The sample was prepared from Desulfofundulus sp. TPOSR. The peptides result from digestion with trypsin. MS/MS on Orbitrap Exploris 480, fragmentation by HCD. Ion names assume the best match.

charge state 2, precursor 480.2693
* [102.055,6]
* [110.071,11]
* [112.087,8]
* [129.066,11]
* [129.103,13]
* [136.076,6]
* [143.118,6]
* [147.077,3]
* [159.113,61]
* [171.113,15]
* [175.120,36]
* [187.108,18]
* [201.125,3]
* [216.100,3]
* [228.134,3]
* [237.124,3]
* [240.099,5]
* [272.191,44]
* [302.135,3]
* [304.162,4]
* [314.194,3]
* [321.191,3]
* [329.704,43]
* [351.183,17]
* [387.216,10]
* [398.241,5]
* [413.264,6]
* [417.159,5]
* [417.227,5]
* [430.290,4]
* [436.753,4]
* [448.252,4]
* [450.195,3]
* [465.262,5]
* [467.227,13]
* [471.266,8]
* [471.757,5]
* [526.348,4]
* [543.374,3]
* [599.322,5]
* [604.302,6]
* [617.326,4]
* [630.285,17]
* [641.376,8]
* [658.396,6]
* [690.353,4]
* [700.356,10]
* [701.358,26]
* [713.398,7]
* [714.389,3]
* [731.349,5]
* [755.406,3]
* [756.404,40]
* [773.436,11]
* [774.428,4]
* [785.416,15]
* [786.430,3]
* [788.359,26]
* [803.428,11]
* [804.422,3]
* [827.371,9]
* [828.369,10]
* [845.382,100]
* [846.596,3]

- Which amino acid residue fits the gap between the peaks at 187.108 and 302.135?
  Here the gap is 115.027, a match for aspartate (D) with its residue mass of 115.027.

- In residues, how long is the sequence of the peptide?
  Its length is 8 residues.

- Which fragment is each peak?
  m/z 175.120: y1
m/z 430.290: y3
m/z 543.374: y4
m/z 272.191: y4²⁺
m/z 658.396: y5
m/z 329.704: y5²⁺
m/z 773.436: y6
m/z 387.216: y6²⁺
m/z 436.753: y7²⁺
m/z 187.108: b2
m/z 302.135: b3
m/z 417.159: b4
m/z 785.416: b7
m/z 314.194: y2-NH3
m/z 413.264: y3-NH3
m/z 526.348: y4-NH3
m/z 641.376: y5-NH3
m/z 321.191: y5-NH3²⁺
m/z 756.404: y6-NH3
m/z 159.113: a2
m/z 471.266: parent-H2O²⁺
m/z 471.757: parent-NH3²⁺
m/z 112.087: imm. R-NH3

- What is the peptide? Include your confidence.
  SVDDLVRR
Estimated confidence: 0.99

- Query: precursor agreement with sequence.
  theoretical_mz=480.2671; error=+4.6 ppm.

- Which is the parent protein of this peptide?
  Stage 0 sporulation protein A homolog (GFC01_10570, A0A6N7IRH8, Desulfofundulus thermobenzoicus), residues 191 to 198; number of other genes with the same peptide: 1.

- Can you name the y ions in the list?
  y1, y3, y4, y5, y6 and y7.

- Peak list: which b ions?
  b2, b3, b4 and b7.